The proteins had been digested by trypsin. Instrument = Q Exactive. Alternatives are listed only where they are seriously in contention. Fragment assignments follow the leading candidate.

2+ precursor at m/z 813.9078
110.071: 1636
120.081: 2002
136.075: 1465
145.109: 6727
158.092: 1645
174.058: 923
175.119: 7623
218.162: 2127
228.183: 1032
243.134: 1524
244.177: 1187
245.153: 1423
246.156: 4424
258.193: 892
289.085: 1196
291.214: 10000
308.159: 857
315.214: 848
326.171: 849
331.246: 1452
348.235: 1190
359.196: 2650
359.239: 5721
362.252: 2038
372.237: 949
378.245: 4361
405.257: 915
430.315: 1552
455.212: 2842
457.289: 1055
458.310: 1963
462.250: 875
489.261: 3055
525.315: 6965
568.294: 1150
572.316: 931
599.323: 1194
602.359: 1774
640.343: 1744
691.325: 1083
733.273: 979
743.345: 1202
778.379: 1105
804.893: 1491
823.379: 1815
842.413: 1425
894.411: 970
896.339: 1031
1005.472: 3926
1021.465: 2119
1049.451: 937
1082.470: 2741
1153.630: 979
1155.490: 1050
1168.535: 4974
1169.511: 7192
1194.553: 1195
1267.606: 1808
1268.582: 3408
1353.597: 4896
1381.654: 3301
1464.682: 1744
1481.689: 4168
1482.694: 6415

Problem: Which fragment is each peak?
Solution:
mz,ion
175.119,y1
823.379,y8
894.411,y9
1082.470,y11
1169.511,y12
1268.582,y13
1381.654,y14
691.325,y14²⁺
246.156,b1
359.239,b2
458.310,b3
602.359,b5
158.092,y1-NH3
218.162,a1
331.246,a2
430.315,a3
804.893,precursor-H2O²⁺
145.109,whole tag

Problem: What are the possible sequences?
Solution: [iTRAQ4plex]-TLVSGMASSAC[Carbamidomethyl]AATR, 99%

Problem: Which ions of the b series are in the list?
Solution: b1, b2, b3 and b5.

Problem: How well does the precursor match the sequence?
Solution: Referenced to the computed m/z of 813.9066, the error is +1.4 ppm.